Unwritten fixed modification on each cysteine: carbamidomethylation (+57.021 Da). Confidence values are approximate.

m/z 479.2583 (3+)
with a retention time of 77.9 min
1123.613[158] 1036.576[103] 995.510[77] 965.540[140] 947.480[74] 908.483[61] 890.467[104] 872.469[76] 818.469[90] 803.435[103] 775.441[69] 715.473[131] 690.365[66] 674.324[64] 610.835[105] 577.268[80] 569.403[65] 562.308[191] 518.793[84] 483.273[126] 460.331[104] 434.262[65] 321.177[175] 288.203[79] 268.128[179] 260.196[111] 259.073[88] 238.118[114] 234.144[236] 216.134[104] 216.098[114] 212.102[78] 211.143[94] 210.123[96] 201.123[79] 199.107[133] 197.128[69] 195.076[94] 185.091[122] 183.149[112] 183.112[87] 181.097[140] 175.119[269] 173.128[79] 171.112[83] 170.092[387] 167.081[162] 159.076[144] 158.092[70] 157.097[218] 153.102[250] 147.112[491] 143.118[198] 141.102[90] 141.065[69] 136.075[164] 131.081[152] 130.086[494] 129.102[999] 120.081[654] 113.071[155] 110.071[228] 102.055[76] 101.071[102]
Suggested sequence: GGTPSAFDRILSSK
Match probability: 99%
Modifications: none | Monoisotopic mass: 1434.7467 Da | Precursor error: +4.4 ppm | Backbone bonds with an ion: 9 of 13 | Residues the ladder does not order: G1-T3, D8-I10
Fragment annotation:
y1: 147.112
y2: 234.144
y3: 321.177
y4: 434.262
y7: 818.469
y8: 965.540
y8^2: 483.273
y9: 1036.576
y9^2: 518.793
y10: 1123.613
y10^2: 562.308
y11^2: 610.835
b3: 216.098
y1-18: 129.102
y1-17: 130.086
y2-18: 216.134
int(PSAFDR): 674.324
immonium F: 120.081

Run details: The sample comes from Homo sapiens. Sample conditions: strain: HUVEC (primary human umbilical vein endothelial cells); material: endothelial cells; extract: cytoplasmic protein fraction; treatment: untreated control; method: Q Exactive, data-dependent acquisition, label-free. The proteins underwent trypsin digestion. Ion dissociation was performed by HCD.